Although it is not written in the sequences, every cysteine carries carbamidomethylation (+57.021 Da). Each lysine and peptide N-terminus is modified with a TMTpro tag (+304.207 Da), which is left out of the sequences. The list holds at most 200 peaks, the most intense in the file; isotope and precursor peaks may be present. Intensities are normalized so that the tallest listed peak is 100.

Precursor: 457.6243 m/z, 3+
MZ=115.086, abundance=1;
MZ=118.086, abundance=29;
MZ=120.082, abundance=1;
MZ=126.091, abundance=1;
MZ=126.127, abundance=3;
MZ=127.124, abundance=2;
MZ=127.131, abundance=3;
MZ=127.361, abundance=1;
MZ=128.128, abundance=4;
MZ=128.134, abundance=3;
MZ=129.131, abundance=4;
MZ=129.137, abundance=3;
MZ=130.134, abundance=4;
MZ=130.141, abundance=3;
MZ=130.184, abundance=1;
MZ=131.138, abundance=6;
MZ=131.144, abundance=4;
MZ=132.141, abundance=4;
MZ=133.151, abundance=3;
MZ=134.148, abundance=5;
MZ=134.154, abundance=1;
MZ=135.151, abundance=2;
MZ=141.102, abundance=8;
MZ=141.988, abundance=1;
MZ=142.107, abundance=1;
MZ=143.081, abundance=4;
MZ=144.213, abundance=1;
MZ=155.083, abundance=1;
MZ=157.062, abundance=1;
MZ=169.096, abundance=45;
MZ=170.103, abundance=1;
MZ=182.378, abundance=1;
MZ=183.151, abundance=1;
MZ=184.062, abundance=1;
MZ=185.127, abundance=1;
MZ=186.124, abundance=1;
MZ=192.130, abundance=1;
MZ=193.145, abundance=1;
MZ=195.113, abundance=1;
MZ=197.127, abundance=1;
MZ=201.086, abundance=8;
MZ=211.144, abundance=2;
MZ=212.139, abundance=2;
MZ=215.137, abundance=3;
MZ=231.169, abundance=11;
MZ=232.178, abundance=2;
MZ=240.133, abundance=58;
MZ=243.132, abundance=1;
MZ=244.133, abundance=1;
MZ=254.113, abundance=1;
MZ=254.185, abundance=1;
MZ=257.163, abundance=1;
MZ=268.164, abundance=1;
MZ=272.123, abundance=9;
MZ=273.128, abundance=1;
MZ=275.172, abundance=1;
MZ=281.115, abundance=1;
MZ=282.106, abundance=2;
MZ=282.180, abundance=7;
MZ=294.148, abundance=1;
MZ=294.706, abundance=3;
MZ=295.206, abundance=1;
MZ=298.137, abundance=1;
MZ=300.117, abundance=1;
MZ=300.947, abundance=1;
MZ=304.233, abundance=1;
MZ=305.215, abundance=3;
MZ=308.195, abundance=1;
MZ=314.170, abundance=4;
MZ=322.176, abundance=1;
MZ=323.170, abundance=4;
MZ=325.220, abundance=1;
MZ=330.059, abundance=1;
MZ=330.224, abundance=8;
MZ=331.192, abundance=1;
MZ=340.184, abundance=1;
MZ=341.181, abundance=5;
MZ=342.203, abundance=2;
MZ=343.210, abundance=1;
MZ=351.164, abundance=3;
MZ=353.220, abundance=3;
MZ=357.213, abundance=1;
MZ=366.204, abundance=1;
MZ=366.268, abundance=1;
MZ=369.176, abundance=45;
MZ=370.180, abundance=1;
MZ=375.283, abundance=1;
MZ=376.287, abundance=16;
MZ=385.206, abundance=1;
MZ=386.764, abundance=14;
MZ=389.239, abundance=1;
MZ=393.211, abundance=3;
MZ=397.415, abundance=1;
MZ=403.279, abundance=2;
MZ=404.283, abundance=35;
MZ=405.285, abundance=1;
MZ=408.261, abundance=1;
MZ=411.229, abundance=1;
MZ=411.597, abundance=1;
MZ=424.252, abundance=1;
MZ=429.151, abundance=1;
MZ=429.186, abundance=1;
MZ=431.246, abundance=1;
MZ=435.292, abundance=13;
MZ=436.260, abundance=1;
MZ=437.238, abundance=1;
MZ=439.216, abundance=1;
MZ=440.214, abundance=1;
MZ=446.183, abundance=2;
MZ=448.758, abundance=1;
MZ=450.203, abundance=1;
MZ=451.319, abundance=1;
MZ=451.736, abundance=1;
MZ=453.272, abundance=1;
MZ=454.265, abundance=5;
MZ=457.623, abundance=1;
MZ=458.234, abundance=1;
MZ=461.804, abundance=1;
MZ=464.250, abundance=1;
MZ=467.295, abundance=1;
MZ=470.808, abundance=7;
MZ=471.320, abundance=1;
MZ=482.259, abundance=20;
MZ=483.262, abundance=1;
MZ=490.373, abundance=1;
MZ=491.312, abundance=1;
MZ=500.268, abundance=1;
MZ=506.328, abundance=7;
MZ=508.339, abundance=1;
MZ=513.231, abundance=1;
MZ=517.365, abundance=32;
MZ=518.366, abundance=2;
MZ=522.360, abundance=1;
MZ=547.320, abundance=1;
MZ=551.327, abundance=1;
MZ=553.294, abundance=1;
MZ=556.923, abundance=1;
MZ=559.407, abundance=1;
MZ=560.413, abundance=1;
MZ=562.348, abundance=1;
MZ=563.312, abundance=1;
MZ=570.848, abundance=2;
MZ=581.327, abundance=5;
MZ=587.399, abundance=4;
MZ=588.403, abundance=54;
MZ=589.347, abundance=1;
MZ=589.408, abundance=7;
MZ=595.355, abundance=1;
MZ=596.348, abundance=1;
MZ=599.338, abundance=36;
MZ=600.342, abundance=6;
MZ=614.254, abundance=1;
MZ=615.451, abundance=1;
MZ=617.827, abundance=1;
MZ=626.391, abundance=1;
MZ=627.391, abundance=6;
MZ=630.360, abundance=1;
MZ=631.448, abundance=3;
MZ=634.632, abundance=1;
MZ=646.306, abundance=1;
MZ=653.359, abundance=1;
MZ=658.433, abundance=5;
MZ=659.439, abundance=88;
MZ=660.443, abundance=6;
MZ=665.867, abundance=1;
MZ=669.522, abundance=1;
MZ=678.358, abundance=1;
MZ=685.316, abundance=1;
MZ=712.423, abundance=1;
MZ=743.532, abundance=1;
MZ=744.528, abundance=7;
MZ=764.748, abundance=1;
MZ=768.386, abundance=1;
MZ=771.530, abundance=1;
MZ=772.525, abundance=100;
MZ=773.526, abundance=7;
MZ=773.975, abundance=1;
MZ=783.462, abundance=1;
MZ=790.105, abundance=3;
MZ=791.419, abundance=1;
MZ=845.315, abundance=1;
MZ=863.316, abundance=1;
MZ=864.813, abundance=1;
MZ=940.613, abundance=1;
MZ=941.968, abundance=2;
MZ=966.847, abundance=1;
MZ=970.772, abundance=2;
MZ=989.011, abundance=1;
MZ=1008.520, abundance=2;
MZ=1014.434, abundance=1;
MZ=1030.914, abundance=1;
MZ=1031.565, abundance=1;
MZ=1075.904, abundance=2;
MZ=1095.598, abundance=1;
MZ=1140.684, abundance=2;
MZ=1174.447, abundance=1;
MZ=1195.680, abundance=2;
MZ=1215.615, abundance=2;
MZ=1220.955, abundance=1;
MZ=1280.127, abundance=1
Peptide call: VLAALPAAELV
Assignment confidence: secure
PTMs: only the fixed ones
Formula: C58[13C]7H112N12[15N]2O17
Calculated mass: 1369.8505 Da
Matched intensity: 80%
Source protein: F-box only protein 2 (FBXO2, Q9UK22)
Protein's organism: Homo sapiens
Labelled peaks: b5 at 772.525, b4 at 659.439, internal-PAA at 240.133, b3 at 588.403, internal-PAAE at 369.176, internal-PA at 169.096, y6 at 599.338, b1 at 404.283, b2 at 517.365, y1 at 118.086, internal-PAAEL at 482.259, a1 at 376.287, y2 at 231.169, internal-AAE at 272.123, internal-PA-28 at 141.102, internal-AE at 201.086, b5+i at 773.526, internal-ALP at 282.180, b3+i at 589.408, a5 at 744.528, y6+i at 600.342, b4+i at 660.443, tag reporter at 131.138, tag reporter at 134.148, y6-18 at 581.327, tag reporter at 128.128, tag reporter at 132.141, tag reporter at 129.131, tag reporter at 131.144, internal-AEL at 314.170, tag reporter at 130.134, internal-AA at 143.081, tag reporter at 130.141, tag reporter at 129.137, tag reporter at 126.127, internal-AALP at 353.220, tag ion at 305.215, tag reporter at 133.151, internal-EL-28 at 215.137, tag reporter at 127.131, a4 at 631.448, tag reporter at 128.134, b2+i at 518.366, tag reporter at 127.124, b9 at 1140.684, tag reporter at 135.151, y3-18 at 342.203, internal-LP at 211.144, a3 at 560.413, internal-AA-28 at 115.086, internal-PAAE+i at 370.180, y8 at 783.462, tag reporter at 134.154, b7 at 940.613, precursor^3 at 457.623, internal-LA at 185.127, internal-PAAEL+i at 483.262, y3-18+i at 343.210, b1+i at 405.285, internal-AAE+i at 273.128, internal-AAEL at 385.206, internal-PA-28+i at 142.107, internal-EL at 243.132, internal-AAE-18 at 254.113, y7 at 712.423, y4 at 431.246

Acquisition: In terms of species, the sample is from Homo sapiens. The peptides result from digestion with trypsin. The instrument in this experiment was Orbitrap Astral; ions were fragmented by HCD.